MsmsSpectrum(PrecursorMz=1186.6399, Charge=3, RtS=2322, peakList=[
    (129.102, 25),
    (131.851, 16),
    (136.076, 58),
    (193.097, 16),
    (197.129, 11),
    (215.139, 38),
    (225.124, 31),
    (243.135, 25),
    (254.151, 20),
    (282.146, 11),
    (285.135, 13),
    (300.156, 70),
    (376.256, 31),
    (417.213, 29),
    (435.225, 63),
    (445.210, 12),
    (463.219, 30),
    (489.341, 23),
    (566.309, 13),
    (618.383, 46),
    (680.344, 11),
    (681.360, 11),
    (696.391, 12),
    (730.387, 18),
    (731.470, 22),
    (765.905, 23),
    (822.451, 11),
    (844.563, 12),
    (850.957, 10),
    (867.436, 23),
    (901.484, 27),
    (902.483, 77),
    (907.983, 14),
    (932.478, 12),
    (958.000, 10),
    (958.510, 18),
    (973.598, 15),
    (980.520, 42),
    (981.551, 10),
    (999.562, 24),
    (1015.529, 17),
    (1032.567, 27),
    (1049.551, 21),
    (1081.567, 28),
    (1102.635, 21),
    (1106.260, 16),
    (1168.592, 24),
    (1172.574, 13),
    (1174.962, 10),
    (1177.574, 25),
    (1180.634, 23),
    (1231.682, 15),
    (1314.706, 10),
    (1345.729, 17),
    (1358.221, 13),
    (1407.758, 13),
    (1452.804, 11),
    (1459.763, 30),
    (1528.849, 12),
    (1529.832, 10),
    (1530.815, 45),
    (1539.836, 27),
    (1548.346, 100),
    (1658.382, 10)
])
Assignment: ELGYPAIVRPAFTLGGTGGGIANNEEELIEITKK
Assignment confidence: almost certain
Modified residues: none; Molecular formula: C159H257N41O51; Precursor mass error: +5.7 ppm; Matched intensity: 68%; Cleavages seen: 23 of 33; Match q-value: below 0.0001; Protein: Carbamoyl phosphate synthase large chain (carB, Q6LYH8); Location: 160-193; Order not shown by the fragments: E1-L2, P5-I7, P10-F12, T13-L14, T32-K34
Peaks accounted for: y3 at 376.26, y4 at 489.34, y5 at 618.38, y6 at 731.47, y7 at 844.56, y8 at 973.60, y9 at 1102.64, y10 at 1231.68, y11 at 1345.73, y12 at 1459.76, y12 2+ at 730.39, y13 at 1530.82, y13 2+ at 765.91, y14 2+ at 822.45, y15 2+ at 850.96, y17 2+ at 907.98, y18 2+ at 958.51, y20 2+ at 1015.53, y26 2+ at 1358.22, y27 2+ at 1407.76, y30 2+ at 1548.35, y32 2+ at 1658.38, b2 at 243.14, b3 at 300.16, b4 at 463.22, b9 at 999.56, b12 at 1314.71, b14 at 1528.85, b20 2+ at 958.00, y1-H2O at 129.10, y30-NH3 2+ at 1539.84, b2-H2O at 225.12, b3-H2O at 282.15, b4-H2O at 445.21, b9-H2O at 981.55, a2 at 215.14, a4 at 435.23, precursor-H2O 3+ at 1180.63, internal-PAFT at 417.21, imm(Y) at 136.08

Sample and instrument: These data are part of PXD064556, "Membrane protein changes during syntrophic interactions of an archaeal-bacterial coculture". Organisms in this study: Nitratidesulfovibrio vulgaris str. Hildenborough and Methanococcus maripaludis S2. Recorded for this sample: treatment: monoculture; material: whole cells; medium: CCMA medium, anaerobic, 37 °C; time: stationary phase. For digestion, trypsin was used. Measured on Orbitrap Exploris 480 (HCD).